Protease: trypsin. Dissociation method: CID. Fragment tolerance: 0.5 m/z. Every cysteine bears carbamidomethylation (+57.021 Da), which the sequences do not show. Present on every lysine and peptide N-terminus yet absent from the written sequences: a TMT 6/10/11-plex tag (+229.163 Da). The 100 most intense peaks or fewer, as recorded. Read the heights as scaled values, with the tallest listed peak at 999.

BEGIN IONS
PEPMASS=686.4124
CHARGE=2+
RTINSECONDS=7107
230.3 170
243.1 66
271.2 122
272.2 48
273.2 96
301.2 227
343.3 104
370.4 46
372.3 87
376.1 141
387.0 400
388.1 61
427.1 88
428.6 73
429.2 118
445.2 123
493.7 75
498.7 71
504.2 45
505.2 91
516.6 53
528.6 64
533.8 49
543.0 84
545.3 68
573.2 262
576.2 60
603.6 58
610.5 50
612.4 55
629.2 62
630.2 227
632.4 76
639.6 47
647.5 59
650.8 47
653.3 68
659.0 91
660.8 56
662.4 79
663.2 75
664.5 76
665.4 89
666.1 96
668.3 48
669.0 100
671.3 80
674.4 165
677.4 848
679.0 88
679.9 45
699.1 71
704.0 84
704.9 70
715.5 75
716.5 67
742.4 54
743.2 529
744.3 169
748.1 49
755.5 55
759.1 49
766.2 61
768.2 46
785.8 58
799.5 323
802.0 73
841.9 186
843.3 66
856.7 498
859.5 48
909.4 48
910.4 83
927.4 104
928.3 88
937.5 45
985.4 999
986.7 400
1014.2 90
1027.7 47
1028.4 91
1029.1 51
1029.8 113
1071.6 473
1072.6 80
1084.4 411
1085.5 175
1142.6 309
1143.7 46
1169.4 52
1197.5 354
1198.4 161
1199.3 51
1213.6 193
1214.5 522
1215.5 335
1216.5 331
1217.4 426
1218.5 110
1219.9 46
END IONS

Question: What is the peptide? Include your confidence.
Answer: AGSQGLLEVLR - very high

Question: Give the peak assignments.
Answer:
a1 273.2
b1 301.2
y3 387.0
y3 isotope 388.1
b3-H2O 427.1
b3 445.2
a4 545.3
b4 573.2
y5 629.2
b5 630.2
precursor-H2O 2+ 677.4
y6 742.4
b6 743.2
b6 isotope 744.3
y7 799.5
y8-H2O 909.4
y8-NH3 910.4
y8 927.4
b8 985.4
y10 1071.6
y10 isotope 1072.6
b9 1084.4
b9 isotope 1085.5
b10 1197.5
b10 isotope 1198.4

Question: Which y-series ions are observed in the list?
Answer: y3, y5, y6, y7, y8 and y10.